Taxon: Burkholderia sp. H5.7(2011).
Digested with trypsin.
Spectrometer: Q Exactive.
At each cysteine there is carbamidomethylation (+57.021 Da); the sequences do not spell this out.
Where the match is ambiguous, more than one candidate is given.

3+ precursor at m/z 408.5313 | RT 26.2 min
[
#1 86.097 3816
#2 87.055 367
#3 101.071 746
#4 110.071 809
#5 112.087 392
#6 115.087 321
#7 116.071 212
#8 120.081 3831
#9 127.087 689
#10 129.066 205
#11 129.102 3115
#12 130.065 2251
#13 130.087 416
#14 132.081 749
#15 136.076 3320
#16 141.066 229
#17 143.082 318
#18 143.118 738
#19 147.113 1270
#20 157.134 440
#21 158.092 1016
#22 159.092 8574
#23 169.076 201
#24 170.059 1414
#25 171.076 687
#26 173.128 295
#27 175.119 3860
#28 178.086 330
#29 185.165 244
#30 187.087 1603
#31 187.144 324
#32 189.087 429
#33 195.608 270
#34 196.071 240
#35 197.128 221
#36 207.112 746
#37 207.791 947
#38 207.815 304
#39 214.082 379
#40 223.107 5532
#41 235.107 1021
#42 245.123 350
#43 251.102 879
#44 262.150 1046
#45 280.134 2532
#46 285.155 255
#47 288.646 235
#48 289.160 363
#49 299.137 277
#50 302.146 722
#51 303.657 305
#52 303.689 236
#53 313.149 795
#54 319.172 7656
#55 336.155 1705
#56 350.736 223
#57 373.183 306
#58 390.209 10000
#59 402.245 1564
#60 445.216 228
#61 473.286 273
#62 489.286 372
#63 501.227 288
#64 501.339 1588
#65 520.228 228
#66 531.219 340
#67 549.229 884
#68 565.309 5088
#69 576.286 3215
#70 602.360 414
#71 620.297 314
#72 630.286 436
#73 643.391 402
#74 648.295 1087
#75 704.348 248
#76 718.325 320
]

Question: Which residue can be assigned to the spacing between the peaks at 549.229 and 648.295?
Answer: The residue mass of valine (V) is 99.068, which matches the gap of 99.066.

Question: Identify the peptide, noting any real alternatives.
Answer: VSMSSGVWAGSR
Reliability: very high, 99%

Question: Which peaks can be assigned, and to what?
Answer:
390.209: y4
159.092: imm(W)
319.172: y3
175.119: y1
576.286: y5
280.134: y5-17^2
648.295: b7
262.150: y2
158.092: y1-17
549.229: b6
101.071: internal AG-28
302.146: y3-17
630.286: b7-18
112.087: imm(R-17)
245.123: y2-17
531.219: b6-18
373.183: y4-17
195.608: y4^2
288.646: y5^2
445.216: y9-17^2
129.066: internal AG

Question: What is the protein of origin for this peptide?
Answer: Porin (DF015_14570, A0AB74DCK2, Burkholderia ubonensis), residues 57 to 68; number of other genes with the same peptide: 1.

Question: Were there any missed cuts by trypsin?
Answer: Missed cleavages: none.

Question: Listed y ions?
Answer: y1, y2, y3, y4 and y5.